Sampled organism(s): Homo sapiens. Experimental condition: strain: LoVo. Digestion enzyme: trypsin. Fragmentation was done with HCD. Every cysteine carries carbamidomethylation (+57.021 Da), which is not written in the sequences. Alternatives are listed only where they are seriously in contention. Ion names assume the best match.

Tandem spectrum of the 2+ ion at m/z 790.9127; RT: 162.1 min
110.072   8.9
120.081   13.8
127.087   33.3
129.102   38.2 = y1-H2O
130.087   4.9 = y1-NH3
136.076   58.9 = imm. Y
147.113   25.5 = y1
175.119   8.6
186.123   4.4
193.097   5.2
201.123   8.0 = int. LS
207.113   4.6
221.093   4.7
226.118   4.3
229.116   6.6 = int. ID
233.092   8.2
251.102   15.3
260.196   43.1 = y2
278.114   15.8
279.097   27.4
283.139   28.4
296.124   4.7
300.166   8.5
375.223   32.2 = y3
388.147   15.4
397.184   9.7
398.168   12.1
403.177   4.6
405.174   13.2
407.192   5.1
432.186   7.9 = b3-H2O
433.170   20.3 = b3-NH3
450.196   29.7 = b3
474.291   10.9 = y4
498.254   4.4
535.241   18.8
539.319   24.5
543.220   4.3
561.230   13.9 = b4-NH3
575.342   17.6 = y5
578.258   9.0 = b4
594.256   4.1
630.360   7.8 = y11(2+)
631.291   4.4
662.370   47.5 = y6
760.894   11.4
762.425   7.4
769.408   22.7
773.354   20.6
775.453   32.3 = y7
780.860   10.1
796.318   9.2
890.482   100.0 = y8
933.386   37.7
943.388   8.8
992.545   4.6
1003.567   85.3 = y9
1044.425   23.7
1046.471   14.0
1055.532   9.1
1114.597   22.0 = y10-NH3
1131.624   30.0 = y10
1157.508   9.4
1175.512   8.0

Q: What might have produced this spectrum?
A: (+43.01)-YDKQIDLSTVDLK
ID confidence: firm, 98%
Runners-up: none in contention

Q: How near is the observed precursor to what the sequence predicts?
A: The mass error is +0.9 ppm, as the calculated m/z is 790.9120.

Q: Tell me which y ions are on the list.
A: y1, y2, y3, y4, y5, y6, y7, y8, y9, y10 and y11.